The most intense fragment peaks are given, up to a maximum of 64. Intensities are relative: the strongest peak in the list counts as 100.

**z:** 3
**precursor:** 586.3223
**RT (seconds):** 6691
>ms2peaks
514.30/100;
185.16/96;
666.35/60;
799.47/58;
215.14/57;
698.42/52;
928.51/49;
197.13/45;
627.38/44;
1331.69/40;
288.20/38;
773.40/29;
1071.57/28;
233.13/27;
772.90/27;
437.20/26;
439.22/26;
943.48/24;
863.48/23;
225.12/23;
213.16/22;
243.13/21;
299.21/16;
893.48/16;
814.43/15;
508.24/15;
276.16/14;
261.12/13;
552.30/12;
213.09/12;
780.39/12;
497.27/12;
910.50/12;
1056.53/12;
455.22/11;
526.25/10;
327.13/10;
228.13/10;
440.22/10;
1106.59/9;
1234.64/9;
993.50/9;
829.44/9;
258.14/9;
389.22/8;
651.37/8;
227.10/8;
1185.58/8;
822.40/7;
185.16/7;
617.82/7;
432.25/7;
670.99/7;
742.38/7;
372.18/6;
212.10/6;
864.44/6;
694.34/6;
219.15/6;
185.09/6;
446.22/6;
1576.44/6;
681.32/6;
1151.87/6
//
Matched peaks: a2 = 185.16 | b2 = 213.16 | int. IGG = 228.13 | y2-H2O = 258.14 | y2 = 276.16 | int. PYK = 389.22 | y3 = 439.22 | y4 = 552.30 | y9²⁺ = 617.82 | y5 = 651.37 | y10²⁺ = 666.35 | int. PYKEY = 681.32 | y13²⁺ = 772.90 | y13²⁺ iso1 = 773.40 | int. PYKEYV = 780.39 | y6 = 814.43 | y14²⁺ = 829.44 | y7 = 943.48 | y8 = 1071.57 | b10 = 1106.59 | y9 = 1234.64 | y10 = 1331.69
Shortlist:
1. VIGGVPYKEYVIYEK (99%)
Theoretical neutral mass: 1755.9447 Da
Backbone bonds with an ion: 11 of 14
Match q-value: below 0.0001
Protein match: N-acetyltransferase domain-containing protein (CT0983, Q8KDR2)
Protein positions: 389-403
Taxon: Chlorobaculum tepidum
Looks chimeric with: ELETALPELR (2+), giving b2 = 243.13 | y2 = 288.20 | b3 = 372.18 | y4 = 514.30 | y5 = 627.38 | y6 = 698.42 | y7 = 799.47 | y8 = 928.51

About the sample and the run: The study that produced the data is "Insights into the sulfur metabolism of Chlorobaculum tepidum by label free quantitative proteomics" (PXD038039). Biological source: Chlorobaculum tepidum TLS. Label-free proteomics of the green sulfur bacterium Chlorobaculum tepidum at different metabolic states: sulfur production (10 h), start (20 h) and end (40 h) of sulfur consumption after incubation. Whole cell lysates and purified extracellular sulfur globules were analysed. Experimental condition: material: whole cell lysate; time: 40 hours post incubation. The digestion used trypsin. Fragmentation used: HCD.